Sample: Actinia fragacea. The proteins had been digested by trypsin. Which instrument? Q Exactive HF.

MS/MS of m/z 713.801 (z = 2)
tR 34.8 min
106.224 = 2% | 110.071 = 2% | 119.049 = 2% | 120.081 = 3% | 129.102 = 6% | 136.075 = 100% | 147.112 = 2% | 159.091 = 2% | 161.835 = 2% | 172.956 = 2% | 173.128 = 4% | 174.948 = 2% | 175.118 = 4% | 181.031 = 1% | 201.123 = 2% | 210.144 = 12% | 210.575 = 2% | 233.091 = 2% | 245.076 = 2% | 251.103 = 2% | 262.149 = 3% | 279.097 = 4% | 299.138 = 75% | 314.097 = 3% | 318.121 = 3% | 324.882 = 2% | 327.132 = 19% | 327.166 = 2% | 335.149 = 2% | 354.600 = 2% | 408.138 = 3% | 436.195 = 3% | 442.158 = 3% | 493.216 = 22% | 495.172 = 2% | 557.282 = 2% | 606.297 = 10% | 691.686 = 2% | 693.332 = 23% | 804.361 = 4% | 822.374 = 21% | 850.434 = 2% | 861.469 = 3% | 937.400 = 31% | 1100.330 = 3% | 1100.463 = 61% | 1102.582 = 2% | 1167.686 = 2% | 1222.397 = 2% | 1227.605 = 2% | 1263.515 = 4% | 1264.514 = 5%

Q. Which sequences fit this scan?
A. YYYDESIGTC(cam)R - 99%

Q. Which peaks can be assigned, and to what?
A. Y immonium (136.08), a2 (299.14), y9 (1100.46), y8 (937.40), y6 (693.33), y4 (493.22), y7 (822.37), b2 (327.13), y5 (606.30), y10 13C (1264.51), y10 (1263.52), y1 (175.12), y7-H2O (804.36), int YD (279.10), int SI-CO (173.13), y3 (436.20), int YYD (442.16), y2-NH3 (318.12), int YDE (408.14), y2 (335.15), int DE (245.08), int YDES (495.17), int SI (201.12), int YD-CO (251.10)